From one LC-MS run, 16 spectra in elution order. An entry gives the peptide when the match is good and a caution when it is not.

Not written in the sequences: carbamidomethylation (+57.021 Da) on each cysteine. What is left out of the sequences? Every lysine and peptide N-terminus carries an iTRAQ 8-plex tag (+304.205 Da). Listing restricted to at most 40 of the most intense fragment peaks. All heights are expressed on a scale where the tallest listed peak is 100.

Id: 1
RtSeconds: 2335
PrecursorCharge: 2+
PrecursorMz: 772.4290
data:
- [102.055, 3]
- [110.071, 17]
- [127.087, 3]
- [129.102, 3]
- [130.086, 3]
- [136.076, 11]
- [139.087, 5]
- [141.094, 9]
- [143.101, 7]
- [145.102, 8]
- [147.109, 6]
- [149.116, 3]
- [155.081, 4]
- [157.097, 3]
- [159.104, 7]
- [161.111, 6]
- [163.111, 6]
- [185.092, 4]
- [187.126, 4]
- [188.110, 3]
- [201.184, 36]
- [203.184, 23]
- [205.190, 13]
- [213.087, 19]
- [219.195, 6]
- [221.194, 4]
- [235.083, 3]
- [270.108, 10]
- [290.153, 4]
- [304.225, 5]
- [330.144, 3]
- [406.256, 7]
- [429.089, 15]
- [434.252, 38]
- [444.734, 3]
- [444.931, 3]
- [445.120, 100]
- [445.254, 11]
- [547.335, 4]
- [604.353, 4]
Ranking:
* ELGGPDYGK | high, 90%
Interpreted peaks: 434.252 b1, 547.335 b2, 604.353 b3, 406.256 a1, 102.055 imm. E, 136.076 imm. Y

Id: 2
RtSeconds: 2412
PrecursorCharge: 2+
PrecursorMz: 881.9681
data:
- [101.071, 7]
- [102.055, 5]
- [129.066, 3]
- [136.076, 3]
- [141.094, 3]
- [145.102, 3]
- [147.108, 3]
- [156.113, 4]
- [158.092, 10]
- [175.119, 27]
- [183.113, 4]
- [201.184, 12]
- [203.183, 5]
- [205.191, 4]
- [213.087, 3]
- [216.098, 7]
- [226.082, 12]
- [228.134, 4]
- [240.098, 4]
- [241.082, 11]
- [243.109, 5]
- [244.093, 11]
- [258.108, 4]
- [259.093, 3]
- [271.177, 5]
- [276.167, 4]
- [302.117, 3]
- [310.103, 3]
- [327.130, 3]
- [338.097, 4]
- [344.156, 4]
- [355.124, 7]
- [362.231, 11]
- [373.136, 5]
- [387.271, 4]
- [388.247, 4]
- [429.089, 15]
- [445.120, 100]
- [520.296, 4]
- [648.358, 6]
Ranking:
* TNQVQEENEVLR | high, 90%
Interpreted peaks: 175.119 y1, 387.271 y3, 520.296 b2, 648.358 b3, 158.092 y1-NH3, 271.177 y2-NH3, 101.071 imm. Q, 102.055 imm. E

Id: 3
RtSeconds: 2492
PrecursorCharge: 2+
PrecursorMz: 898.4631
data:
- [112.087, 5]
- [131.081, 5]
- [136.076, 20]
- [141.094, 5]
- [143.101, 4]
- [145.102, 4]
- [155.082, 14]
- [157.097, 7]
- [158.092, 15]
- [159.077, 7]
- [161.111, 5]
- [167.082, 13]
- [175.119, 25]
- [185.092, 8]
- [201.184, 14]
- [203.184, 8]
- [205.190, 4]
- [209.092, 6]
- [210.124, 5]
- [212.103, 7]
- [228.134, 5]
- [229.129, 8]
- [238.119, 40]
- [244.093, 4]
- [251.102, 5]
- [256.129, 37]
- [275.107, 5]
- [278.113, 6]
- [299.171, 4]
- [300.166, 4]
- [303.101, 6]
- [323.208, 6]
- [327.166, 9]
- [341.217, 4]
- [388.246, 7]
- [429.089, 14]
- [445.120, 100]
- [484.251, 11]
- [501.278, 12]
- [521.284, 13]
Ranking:
* TDYNEPGTIPSAAR | low, 60%
Interpreted peaks: 175.119 y1, 501.278 y5, 521.284 b2, 158.092 y1-NH3, 229.129 y2-NH3, 300.166 y3-NH3, 484.251 y5-NH3, 238.119 PGT-H2O internal, 256.129 PGT internal, 327.166 PSAA internal, 112.087 imm. R-NH3, 136.076 imm. Y

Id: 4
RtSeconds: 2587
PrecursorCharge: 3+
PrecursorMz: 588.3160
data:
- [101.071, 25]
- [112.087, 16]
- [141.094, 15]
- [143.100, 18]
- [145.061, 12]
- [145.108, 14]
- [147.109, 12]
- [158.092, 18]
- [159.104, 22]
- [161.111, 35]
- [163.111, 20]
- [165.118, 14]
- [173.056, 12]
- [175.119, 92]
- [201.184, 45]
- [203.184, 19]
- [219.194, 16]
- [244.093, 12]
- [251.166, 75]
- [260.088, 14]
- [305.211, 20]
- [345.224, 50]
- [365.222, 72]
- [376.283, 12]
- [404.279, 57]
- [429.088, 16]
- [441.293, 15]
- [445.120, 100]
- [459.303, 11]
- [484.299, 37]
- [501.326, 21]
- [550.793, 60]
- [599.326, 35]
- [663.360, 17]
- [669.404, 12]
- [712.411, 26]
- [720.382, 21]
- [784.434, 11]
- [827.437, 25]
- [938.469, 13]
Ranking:
* VSGDGAQDLDRGLR | very high, 99%
Interpreted peaks: 175.119 y1, 345.224 y3, 501.326 y4, 251.166 y4²⁺, 365.222 y6²⁺, 550.793 y10²⁺, 404.279 b1, 663.360 b4, 720.382 b5, 158.092 y1-NH3, 484.299 y4-NH3, 599.326 y5-NH3, 712.411 y6-NH3, 827.437 y7-NH3, 376.283 a1, 145.061 SG internal, 173.056 GD internal, 244.093 QD internal, 260.088 SGD internal, 101.071 imm. Q, 112.087 imm. R-NH3, 305.211 cleaved tag

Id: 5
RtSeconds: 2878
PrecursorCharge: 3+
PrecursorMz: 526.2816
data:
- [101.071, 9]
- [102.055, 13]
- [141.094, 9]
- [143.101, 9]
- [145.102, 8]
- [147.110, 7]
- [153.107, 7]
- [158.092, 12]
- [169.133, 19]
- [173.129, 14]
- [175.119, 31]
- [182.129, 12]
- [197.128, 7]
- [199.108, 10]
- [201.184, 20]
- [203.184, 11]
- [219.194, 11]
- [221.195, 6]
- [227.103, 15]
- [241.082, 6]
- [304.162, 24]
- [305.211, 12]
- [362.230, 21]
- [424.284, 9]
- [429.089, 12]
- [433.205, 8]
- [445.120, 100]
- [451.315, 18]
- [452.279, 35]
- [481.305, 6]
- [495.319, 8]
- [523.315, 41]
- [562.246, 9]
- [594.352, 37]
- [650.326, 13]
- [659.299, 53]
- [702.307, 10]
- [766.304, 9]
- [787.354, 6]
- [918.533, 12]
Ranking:
* FAAPVQPEEER | very high, 99%
Interpreted peaks: 175.119 y1, 304.162 y2, 433.205 y3, 562.246 y4, 659.299 y5, 787.354 y6, 452.279 b1, 523.315 b2, 594.352 b3, 918.533 b6, 158.092 y1-NH3, 424.284 a1, 495.319 a2, 169.133 PV-CO internal, 197.128 PV internal, 199.108 PE-CO internal, 227.103 PE internal, 101.071 imm. Q, 102.055 imm. E, 305.211 cleaved tag

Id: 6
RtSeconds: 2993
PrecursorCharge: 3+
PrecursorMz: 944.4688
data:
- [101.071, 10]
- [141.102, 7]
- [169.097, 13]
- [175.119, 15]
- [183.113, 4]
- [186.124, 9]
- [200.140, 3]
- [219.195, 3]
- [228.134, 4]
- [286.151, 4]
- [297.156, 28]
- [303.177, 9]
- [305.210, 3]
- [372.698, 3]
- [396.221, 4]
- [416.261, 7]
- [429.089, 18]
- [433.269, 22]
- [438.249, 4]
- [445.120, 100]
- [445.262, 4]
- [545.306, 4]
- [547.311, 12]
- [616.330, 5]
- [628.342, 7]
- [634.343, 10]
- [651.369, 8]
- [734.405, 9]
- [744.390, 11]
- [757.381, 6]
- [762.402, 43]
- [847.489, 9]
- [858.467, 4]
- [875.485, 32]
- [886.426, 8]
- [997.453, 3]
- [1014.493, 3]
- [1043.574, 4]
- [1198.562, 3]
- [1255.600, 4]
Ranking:
* QNSQLPAQVQNGPSQEEM(ox)EIQR | high, 90%
Interpreted peaks: 175.119 y1, 303.177 y2, 416.261 y3, 545.306 y4, 433.269 b1, 547.311 b2, 634.343 b3, 762.402 b4, 875.485 b5, 1043.574 b7, 286.151 y2-NH3, 628.342 y5-CH4SO, 757.381 y6-CH4SO, 886.426 y7-CH4SO, 1014.493 y8-CH4SO, 1198.562 y10-CH4SO, 1255.600 y11-CH4SO, 616.330 b3-H2O, 744.390 b4-H2O, 858.467 b5-NH3, 734.405 a4, 847.489 a5, 141.102 PA-CO internal, 169.097 PA internal, 200.140 QV-CO internal, 228.134 QV internal, 297.156 PAQ internal, 396.221 PAQV internal, 101.071 imm. Q, 305.210 cleaved tag

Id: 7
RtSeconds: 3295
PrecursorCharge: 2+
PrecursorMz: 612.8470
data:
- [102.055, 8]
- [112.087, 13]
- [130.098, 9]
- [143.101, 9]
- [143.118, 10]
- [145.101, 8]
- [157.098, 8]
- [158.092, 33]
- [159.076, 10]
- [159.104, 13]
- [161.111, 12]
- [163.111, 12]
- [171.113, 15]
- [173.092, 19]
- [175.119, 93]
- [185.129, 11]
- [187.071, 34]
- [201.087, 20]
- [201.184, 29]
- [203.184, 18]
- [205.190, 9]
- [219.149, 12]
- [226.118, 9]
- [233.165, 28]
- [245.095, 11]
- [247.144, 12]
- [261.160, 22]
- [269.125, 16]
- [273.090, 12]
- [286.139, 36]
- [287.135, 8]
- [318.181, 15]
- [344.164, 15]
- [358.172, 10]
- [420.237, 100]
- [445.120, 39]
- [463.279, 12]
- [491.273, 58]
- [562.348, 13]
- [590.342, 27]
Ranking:
* DAVFLAER | very high, 99%
Interpreted peaks: 175.119 y1, 318.181 y5²⁺, 420.237 b1, 491.273 b2, 590.342 b3, 158.092 y1-NH3, 287.135 y2-NH3, 358.172 y3-NH3, 463.279 a2, 562.348 a3, 143.118 AV-CO internal, 171.113 AV internal, 173.092 AE-CO internal, 185.129 LA internal, 201.087 AE internal, 219.149 VF-CO internal, 233.165 FL-CO internal, 247.144 VF internal, 261.160 FL internal, 102.055 imm. E, 112.087 imm. R-NH3

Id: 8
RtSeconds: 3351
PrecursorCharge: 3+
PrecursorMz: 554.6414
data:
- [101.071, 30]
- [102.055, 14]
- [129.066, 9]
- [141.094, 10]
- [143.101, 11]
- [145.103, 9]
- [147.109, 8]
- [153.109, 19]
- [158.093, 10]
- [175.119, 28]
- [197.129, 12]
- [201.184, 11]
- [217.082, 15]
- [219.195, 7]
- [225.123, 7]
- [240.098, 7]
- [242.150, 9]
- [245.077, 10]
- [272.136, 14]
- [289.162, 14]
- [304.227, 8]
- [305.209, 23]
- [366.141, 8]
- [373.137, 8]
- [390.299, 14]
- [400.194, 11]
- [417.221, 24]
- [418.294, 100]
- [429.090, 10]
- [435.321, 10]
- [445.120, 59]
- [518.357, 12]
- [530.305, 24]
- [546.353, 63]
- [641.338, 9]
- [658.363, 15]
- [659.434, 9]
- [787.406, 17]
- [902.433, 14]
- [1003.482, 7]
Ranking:
* LQLTDEQLQNR | very high, 99%
Interpreted peaks: 175.119 y1, 289.162 y2, 417.221 y3, 530.305 y4, 658.363 y5, 787.406 y6, 902.433 y7, 1003.482 y8, 418.294 b1, 546.353 b2, 659.434 b3, 158.093 y1-NH3, 272.136 y2-NH3, 400.194 y3-NH3, 641.338 y5-NH3, 390.299 a1, 518.357 a2, 217.082 TD internal, 242.150 QL internal, 245.077 DE internal, 373.137 DEQ internal, 101.071 imm. Q, 102.055 imm. E, 305.209 cleaved tag

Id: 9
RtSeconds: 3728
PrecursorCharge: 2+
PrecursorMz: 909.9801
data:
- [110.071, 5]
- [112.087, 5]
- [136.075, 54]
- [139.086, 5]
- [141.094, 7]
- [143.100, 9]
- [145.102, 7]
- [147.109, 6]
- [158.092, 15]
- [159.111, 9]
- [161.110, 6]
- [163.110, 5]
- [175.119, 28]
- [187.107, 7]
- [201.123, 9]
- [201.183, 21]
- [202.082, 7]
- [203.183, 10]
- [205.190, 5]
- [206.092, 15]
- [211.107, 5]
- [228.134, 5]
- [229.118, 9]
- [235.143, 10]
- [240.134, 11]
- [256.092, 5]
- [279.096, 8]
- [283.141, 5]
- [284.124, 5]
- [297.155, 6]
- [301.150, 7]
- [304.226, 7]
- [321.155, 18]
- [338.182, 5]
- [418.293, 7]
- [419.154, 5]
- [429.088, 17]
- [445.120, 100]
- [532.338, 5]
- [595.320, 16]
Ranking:
* INSVEVYDGTVYR | high, 90%
Interpreted peaks: 175.119 y1, 338.182 y2, 595.320 y5, 418.293 b1, 532.338 b2, 158.092 y1-NH3, 321.155 y2-NH3, 283.141 NSV-H2O internal, 301.150 NSV internal, 112.087 imm. R-NH3, 136.075 imm. Y

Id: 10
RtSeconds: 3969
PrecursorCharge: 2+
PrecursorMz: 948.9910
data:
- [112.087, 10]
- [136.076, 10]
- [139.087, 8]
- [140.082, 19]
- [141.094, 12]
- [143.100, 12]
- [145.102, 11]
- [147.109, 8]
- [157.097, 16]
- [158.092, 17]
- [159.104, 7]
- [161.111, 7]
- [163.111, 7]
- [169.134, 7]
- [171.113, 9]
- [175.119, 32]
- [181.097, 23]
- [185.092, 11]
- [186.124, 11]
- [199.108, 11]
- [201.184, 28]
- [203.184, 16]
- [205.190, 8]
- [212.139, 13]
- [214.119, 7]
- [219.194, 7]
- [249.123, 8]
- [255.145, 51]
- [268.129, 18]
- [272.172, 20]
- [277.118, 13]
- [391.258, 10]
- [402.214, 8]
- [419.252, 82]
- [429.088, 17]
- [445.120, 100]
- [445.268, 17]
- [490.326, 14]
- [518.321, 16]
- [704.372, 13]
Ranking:
* NVFEVGAGDSPTFPR | high, 90%
Interpreted peaks: 175.119 y1, 272.172 y2, 704.372 y6, 419.252 b1, 518.321 b2, 158.092 y1-NH3, 255.145 y2-NH3, 402.214 y3-NH3, 391.258 a1, 490.326 a2, 112.087 imm. R-NH3

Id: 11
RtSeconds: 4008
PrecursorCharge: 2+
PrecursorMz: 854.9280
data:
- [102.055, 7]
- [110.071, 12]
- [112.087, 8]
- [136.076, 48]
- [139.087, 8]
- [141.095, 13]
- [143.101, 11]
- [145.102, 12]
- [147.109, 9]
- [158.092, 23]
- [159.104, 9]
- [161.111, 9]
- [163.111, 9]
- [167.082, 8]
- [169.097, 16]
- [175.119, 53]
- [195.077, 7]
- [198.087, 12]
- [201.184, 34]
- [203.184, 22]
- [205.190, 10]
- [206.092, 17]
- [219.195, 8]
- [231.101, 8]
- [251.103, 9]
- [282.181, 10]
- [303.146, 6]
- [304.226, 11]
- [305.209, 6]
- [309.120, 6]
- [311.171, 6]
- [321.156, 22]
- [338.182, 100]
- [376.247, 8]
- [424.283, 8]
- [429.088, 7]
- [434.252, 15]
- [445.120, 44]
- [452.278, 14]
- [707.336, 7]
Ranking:
* FTEM(ox)NLLSDYR | high, 90%
Interpreted peaks: 175.119 y1, 338.182 y2, 452.278 b1, 158.092 y1-NH3, 321.156 y2-NH3, 424.283 a1, 231.101 TE internal, 102.055 imm. E, 112.087 imm. R-NH3, 136.076 imm. Y, 305.209 cleaved tag

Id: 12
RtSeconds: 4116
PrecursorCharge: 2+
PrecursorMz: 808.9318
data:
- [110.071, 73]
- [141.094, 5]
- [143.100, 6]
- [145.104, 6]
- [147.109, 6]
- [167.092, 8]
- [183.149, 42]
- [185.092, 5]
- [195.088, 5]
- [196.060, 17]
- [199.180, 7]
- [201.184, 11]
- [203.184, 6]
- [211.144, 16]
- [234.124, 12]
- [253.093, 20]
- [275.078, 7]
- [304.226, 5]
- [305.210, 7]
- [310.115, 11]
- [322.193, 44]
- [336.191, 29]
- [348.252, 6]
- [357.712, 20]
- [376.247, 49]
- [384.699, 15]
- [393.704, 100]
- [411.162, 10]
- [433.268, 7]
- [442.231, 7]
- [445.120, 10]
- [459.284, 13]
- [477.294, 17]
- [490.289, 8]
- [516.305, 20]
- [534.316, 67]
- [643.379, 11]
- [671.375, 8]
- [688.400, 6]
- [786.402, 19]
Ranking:
* ATGHDPIILNFD | very high, 99%
Interpreted peaks: 376.247 b1, 477.294 b2, 534.316 b3, 671.375 b4, 786.402 b5, 442.231 b6²⁺, 459.284 b2-H2O, 516.305 b3-H2O, 348.252 a1, 643.379 a4, 310.115 GHD internal, 411.162 TGHD internal, 110.071 imm. H, 305.210 cleaved tag

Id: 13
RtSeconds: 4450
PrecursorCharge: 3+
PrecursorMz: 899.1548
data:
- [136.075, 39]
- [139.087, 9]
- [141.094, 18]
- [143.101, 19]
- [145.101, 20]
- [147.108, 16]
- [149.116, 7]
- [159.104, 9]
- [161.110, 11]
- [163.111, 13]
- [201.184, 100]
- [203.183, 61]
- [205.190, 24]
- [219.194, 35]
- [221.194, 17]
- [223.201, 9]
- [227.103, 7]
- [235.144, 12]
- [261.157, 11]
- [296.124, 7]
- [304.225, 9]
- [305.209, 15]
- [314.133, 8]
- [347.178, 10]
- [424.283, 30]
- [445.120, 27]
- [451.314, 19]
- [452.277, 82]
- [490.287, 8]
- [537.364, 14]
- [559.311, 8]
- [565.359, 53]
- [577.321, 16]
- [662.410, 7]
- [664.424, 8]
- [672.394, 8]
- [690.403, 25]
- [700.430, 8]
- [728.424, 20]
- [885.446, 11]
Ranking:
* FLYLGDDRNIEEVYVGGK | high, 90%
Interpreted peaks: 451.314 y1, 664.424 y4, 452.277 b1, 565.359 b2, 728.424 b3, 885.446 b12²⁺, 424.283 a1, 537.364 a2, 700.430 a3, 136.075 imm. Y, 305.209 cleaved tag

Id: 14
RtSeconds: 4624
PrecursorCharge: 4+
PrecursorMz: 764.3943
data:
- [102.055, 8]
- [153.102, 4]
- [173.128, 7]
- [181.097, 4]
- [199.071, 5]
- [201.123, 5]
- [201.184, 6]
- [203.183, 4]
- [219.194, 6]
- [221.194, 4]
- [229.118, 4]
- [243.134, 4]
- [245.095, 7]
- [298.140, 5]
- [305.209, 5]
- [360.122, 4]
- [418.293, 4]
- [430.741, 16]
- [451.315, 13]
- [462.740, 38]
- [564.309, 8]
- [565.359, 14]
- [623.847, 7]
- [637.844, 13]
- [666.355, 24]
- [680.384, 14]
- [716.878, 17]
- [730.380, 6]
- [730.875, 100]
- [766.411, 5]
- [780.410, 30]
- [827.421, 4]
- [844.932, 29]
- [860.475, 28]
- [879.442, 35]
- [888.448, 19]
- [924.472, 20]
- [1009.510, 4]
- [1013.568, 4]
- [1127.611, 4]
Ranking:
* IREYFGGFGEVESIELPM(ox)DNK | very high, 99%
Interpreted peaks: 451.315 y1, 565.359 y2, 680.384 y3, 827.421 y4, 924.472 y5, 462.740 y5²⁺, 418.293 b1, 1013.568 b5, 1127.611 b7, 564.309 b7²⁺, 637.844 b8²⁺, 666.355 b9²⁺, 730.875 b10²⁺, 780.410 b11²⁺, 844.932 b12²⁺, 888.448 b13²⁺, 1009.510 b15²⁺, 860.475 y5-CH4SO, 430.741 y5-CH4SO²⁺, 879.442 b13-H2O²⁺, 173.128 SI-CO internal, 201.123 SI internal, 229.118 EV internal, 243.134 IE internal, 245.095 PM(ox) internal, 360.122 PM(ox)D internal, 102.055 imm. E, 305.209 cleaved tag

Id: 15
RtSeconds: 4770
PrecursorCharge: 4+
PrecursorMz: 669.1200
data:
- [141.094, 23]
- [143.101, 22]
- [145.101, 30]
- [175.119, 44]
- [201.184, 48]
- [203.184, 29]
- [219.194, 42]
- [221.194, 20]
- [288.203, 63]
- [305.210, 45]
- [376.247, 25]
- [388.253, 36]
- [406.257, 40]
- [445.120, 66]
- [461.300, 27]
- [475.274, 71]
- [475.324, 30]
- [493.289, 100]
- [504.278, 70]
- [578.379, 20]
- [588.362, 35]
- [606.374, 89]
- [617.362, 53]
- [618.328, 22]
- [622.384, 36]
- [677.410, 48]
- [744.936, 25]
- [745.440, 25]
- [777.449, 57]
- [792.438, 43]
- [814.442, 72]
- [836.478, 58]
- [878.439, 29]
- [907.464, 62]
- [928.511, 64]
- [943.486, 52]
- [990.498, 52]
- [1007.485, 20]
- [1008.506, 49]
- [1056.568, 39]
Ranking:
* TSLADDTLKLENM(ox)LSELR | very high, 99%
Interpreted peaks: 175.119 y1, 288.203 y2, 504.278 y4, 617.362 y5, 878.439 y7, 1007.485 y8, 406.257 b1, 493.289 b2, 606.374 b3, 677.410 b4, 792.438 b5, 907.464 b6, 1008.506 b7, 777.449 b9²⁺, 814.442 y7-CH4SO, 943.486 y8-CH4SO, 1056.568 y9-CH4SO, 475.274 b2-H2O, 588.362 b3-H2O, 990.498 b7-H2O, 578.379 a3, 305.210 cleaved tag

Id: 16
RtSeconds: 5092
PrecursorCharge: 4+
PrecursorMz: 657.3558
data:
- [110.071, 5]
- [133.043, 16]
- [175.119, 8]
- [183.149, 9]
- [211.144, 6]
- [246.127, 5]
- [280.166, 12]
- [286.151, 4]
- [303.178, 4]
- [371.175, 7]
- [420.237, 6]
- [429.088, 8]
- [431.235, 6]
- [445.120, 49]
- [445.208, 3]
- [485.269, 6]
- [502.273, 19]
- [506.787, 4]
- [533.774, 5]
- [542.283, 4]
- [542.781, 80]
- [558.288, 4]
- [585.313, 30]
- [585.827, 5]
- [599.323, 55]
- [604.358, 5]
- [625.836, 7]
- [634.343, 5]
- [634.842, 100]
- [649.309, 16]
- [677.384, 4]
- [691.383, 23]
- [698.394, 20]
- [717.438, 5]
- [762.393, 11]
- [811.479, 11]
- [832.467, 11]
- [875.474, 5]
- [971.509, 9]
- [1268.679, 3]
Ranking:
* DALLDHDLALPLCLLM(ox)AQQR | very high, 99%
Interpreted peaks: 175.119 y1, 303.178 y2, 431.235 y3, 502.273 y4, 649.309 y5, 762.393 y6, 875.474 y7, 420.237 b1, 604.358 b3, 717.438 b4, 832.467 b5, 485.269 b6²⁺, 542.781 b7²⁺, 599.323 b8²⁺, 1268.679 b9, 634.842 b9²⁺, 691.383 b10²⁺, 286.151 y2-NH3, 585.313 y5-CH4SO, 698.394 y6-CH4SO, 811.479 y7-CH4SO, 971.509 y8-CH4SO, 533.774 b7-H2O²⁺, 625.836 b9-H2O²⁺, 183.149 LP-CO internal, 211.144 LP internal, 371.175 PLC internal, 110.071 imm. H, 133.043 imm. C(cam)

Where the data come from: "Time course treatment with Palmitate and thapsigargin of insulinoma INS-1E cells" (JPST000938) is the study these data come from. Taxonomy: Rattus rattus. Conditions of this sample: material: INS-1E insulinoma cells; strain: INS-1E. Digested with trypsin. Tandem mass spectra were obtained on LTQ Orbitrap Velos by means of HCD fragmentation.